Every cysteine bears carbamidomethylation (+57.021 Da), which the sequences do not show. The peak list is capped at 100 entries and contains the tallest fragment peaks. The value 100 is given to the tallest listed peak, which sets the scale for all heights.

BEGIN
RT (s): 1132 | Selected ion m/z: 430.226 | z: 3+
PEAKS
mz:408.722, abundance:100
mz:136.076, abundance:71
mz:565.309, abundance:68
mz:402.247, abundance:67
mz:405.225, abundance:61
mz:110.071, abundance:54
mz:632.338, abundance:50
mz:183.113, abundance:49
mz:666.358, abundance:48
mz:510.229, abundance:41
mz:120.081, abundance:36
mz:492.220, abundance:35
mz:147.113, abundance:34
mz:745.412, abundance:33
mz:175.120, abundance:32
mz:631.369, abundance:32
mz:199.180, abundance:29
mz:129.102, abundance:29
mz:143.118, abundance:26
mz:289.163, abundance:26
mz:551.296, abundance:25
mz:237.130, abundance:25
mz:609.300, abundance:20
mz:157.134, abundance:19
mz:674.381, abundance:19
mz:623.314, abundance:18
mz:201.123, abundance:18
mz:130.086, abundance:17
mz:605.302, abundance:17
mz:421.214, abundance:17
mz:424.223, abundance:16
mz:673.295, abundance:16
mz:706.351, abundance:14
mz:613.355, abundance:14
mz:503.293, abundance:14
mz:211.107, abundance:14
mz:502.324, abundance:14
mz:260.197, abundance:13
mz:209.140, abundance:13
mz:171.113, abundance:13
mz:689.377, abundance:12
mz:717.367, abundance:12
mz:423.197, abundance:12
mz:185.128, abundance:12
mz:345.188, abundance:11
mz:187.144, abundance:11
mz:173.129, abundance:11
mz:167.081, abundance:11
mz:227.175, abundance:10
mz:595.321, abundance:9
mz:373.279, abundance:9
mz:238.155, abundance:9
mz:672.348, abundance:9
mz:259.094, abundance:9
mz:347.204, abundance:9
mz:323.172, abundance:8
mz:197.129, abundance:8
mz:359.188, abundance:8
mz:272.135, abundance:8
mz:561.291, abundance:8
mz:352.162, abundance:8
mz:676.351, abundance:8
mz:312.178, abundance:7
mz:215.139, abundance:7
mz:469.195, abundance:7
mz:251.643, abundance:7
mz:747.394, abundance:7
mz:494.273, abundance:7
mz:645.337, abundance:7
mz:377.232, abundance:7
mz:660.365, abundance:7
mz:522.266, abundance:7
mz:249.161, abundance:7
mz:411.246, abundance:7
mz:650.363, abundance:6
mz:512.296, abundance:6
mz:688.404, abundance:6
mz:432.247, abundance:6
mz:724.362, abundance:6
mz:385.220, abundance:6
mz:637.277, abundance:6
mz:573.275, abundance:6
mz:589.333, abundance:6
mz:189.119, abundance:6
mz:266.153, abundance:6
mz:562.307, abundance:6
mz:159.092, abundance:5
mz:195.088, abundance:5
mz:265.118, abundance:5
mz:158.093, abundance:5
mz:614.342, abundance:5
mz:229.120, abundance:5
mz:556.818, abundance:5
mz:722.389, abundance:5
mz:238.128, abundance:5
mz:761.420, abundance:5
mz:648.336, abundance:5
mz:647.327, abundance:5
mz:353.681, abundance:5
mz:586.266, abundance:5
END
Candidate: HVDASLTYINR (prob. 99%)
Modified residues: none | Bond coverage: 9 of 10 | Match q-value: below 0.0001
Fragment ions: 110.071 (imm. H); 136.076 (imm. Y); 158.093 (y1-NH3); 175.120 (y1); 209.140 (a2); 237.130 (b2); 272.135 (y2-NH3); 289.163 (y2); 352.162 (b3); 353.681 (b7-H2O^2); 385.220 (y3-NH3); 402.247 (y3); 423.197 (b4); 424.223 (prec-H2O^3); 492.220 (b5-H2O); 510.229 (b5); 565.309 (y4); 595.321 (a6); 605.302 (b6-H2O); 623.314 (b6); 666.358 (y5); 706.351 (b7-H2O); 724.362 (b7); 761.420 (y6-H2O)

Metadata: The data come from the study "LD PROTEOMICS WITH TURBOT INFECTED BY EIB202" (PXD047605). The sample was prepared from Scophthalmus maximus. Sample details: material: liver lipid droplets; time: 48 hours post-injection; treatment: PBS injection (control). Cleaved with trypsin. Instrument used: Q Exactive HF. Fragmentation used: HCD.